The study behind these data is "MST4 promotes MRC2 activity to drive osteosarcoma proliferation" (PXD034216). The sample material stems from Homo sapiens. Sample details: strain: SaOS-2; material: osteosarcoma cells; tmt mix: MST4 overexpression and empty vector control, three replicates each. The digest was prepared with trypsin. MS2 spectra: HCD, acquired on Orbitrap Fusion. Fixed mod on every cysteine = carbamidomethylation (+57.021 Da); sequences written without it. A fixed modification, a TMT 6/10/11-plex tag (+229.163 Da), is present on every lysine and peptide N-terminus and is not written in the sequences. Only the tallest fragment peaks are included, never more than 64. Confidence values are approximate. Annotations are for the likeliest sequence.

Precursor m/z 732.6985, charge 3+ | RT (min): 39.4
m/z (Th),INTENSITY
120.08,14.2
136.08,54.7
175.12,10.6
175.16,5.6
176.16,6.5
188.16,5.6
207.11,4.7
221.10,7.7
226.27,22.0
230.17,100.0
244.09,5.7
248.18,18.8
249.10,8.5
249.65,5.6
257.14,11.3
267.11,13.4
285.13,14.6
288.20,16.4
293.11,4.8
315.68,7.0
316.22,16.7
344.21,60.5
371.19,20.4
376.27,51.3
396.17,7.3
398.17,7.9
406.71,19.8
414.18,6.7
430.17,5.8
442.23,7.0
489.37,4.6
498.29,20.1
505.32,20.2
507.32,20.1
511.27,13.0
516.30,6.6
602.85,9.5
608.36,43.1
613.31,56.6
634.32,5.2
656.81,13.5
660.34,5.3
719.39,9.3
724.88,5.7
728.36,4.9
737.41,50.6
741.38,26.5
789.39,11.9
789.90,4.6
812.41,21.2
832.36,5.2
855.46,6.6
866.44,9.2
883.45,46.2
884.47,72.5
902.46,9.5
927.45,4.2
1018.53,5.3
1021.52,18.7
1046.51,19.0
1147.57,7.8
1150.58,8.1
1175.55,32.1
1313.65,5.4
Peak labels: 376.27 y1, 507.32 y2, 608.36 y3, 737.41 y4, 884.47 y5, 1021.52 y6, 511.27 y6++, 1150.58 y7, 1313.65 y8, 728.36 y10++, 344.21 b1, 498.29 b3, 613.31 b4, 741.38 b5, 812.41 b6, 883.45 b7, 1046.51 b8, 1175.55 b9, 656.81 b10++, 719.39 y4-H2O, 316.22 a1, 244.09 N[Deamidated]Q internal, 249.10 EH-H2O internal, 257.14 HF-CO internal, 267.11 EH internal, 285.13 HF internal, 293.11 YE internal, 396.17 EHF-H2O internal, 398.17 PGN[Deamidated]Q internal, 414.18 EHF internal, 430.17 YEH internal, 120.08 immonium F, 136.08 immonium Y, 230.17 cleaved tag
Leading candidate: NPGN[Deamidated]QAAYEHFETMK (99%)
Modifications: deamidation on N4
Formula: C91[13C]8H148N22[15N]2O30S
Mass error: +0.6 ppm
Bonds covered: 13 of 14
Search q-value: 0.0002
Precursor neutral mass: 2195.074 Da